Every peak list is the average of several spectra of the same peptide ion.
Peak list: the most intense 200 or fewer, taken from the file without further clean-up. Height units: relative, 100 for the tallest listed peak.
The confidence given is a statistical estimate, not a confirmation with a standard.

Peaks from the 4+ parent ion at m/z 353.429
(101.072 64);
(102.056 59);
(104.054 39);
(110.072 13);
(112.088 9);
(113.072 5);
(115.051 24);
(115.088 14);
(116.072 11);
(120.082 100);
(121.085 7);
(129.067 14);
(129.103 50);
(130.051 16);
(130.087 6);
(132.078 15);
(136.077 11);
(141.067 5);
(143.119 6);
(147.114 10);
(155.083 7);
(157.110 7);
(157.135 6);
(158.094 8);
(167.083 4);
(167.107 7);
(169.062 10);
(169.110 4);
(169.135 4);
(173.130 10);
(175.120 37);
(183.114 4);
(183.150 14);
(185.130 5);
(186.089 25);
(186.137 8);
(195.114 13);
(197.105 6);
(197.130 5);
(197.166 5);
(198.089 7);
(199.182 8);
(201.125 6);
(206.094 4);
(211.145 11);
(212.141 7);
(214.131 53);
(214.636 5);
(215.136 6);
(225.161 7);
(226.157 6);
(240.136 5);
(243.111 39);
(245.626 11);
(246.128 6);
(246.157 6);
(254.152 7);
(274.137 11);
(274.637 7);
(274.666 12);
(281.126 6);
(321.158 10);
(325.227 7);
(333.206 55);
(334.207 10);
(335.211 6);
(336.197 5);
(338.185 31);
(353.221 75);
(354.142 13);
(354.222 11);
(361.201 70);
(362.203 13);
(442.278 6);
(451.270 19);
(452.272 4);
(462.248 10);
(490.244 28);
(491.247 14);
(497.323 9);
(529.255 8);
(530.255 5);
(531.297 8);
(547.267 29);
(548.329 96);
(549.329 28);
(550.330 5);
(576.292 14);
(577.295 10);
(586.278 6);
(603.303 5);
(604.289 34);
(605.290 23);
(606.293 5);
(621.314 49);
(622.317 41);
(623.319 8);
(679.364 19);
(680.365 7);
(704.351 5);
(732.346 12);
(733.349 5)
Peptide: RGFEGGQMPLYR (confidence 0.99)
Mods: none
Matched intensity: 60%
Bonds covered: 10 of 11
Species: Escherichia coli
Explained peaks: 120.082: imm(F), 361.201: b3, 101.072: imm(Q), 102.056: imm(E), 333.206: a3, 214.131: b2, 104.054: imm(M), 243.111: int(GGQ), 175.120: y1, 604.289: b6, 338.185: y2, 547.267: b5, 490.244: b4, 186.089: int(GQ), 115.051: int(GG), 605.290: b6 iso1, 451.270: y3, 679.364: y5, 491.247: b4 iso1, 183.150: int(PL-CO), 576.292: a6, 362.203: b3 iso1, 274.666: y4 2+, 732.346: b7, 245.626: b4 2+, 211.145: int(PL), 274.137: b5 2+, 136.077: imm(Y), 577.295: a6 iso1, 462.248: a4, 334.207: a3 iso1, 321.158: y2-NH3, 112.088: imm(R-NH3), 529.255: b5-H2O, 186.137: a2, 158.094: y1-NH3, 531.297: y4-NH3, 680.365: y5 iso1, 121.085: imm(F) iso1, 274.637: b5 2+ iso1, 157.110: y1-H2O, 197.105: b2-NH3, 246.128: b4 2+ iso1, 586.278: b6-H2O, 215.136: b2 iso1, 530.255: b5-H2O iso1, 606.293: b6 iso2, 733.349: b7 iso1, 704.351: a7, 452.272: y3 iso1

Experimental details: The sample comes from Escherichia coli. Fragmentation | HCD.